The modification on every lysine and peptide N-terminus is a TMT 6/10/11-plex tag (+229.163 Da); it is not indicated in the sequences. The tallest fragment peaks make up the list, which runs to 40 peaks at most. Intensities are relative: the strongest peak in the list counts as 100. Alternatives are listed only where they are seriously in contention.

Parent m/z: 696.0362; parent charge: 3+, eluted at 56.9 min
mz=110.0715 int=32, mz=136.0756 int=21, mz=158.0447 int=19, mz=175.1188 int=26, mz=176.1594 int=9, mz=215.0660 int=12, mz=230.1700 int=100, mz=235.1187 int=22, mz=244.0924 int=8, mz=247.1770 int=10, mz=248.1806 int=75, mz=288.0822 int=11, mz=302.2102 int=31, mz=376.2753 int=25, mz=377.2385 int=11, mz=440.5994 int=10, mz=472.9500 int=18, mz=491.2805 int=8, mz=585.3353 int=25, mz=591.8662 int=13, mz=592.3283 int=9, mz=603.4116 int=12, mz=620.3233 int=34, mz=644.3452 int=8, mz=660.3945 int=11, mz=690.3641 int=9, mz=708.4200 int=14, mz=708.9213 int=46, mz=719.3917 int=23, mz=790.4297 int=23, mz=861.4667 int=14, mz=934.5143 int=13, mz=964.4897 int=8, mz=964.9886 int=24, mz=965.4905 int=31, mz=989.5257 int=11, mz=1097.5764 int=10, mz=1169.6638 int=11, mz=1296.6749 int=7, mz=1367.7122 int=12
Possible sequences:
- FNEVAAQYSEDKAR (0.99)
Modified residues: only the fixed ones; Molecular formula: C86[13C]8H146N22[15N]2O29; Monoisotopic mass: 2085.0897 Da; Intensity explained: 46%; Cleavages seen: 10 of 13; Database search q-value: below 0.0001; Taxon: Equus caballus
Annotated peaks: 230.1700 cleaved tag, 620.3233 b3, 302.2102 y3^2, 175.1188 y1, 719.3917 b4, 790.4297 b5, 136.0756 imm Y, 861.4667 b6, 934.5143 y6, 1367.7122 y10, 603.4116 y3, 989.5257 b7, 377.2385 b1, 1097.5764 y7, 592.3283 a3, 690.3641 p-NH3^3, 491.2805 b2, 1296.6749 y9

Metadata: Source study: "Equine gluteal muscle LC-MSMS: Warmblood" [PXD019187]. The sample is from Equus caballus. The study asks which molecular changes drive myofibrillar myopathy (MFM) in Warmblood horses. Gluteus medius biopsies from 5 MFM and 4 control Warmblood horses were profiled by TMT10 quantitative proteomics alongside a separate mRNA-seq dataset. Sample details: strain: Warmblood; material: gluteus medius muscle; mixed groups: myofibrillar myopathy and control horses in one TMT10 set; extract: RIPA buffer protein extract, tryptic peptides. Proteolysis was carried out with trypsin. The mass spectrometer used for acquisition was Q Exactive HF.